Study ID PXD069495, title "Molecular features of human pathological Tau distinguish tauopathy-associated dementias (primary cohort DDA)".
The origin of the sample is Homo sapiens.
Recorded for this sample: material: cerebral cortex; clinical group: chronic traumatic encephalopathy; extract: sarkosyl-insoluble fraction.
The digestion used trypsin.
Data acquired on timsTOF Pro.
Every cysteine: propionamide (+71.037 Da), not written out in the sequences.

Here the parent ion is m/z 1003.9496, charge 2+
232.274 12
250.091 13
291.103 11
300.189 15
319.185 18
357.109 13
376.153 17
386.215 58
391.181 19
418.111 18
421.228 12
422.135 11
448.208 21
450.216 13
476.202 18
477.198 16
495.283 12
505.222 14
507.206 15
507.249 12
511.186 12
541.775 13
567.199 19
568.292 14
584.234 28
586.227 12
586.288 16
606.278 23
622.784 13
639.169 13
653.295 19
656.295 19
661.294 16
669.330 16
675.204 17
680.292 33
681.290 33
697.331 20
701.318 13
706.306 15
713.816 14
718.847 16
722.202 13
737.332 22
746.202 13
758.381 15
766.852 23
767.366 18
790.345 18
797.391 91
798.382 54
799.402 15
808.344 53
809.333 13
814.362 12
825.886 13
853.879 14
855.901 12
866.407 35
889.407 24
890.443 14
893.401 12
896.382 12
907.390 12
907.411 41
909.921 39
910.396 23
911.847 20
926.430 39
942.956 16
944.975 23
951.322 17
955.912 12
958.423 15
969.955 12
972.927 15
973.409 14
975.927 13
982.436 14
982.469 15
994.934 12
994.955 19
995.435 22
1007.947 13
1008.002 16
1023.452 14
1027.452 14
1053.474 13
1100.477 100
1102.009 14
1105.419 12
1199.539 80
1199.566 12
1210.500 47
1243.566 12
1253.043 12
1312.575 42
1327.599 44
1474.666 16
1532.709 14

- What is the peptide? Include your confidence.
  GMLCGFGAVCEPNAEGPGR (almost certain, 99%)

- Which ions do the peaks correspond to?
  y_4	386.22
y_6	586.29
y_8	797.39
y_9	926.43
y_10	1100.48
y_11	1199.54
y_13	1327.60
y_14	1474.67
y_17^2	909.92
b_4	476.20
b_6	680.29
b_8	808.34
b_9	907.41
b_11	1210.50
y_6-H2O	568.29
b_8-H2O	790.35
b_9-H2O	889.41
p-H2O^2	994.93
p-NH3^2	995.44

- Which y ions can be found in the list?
  y4, y6, y8, y9, y10, y11, y13, y14 and y17.

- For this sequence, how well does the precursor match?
  Since the calculated m/z is 1003.9477, the error works out to +1.9 ppm.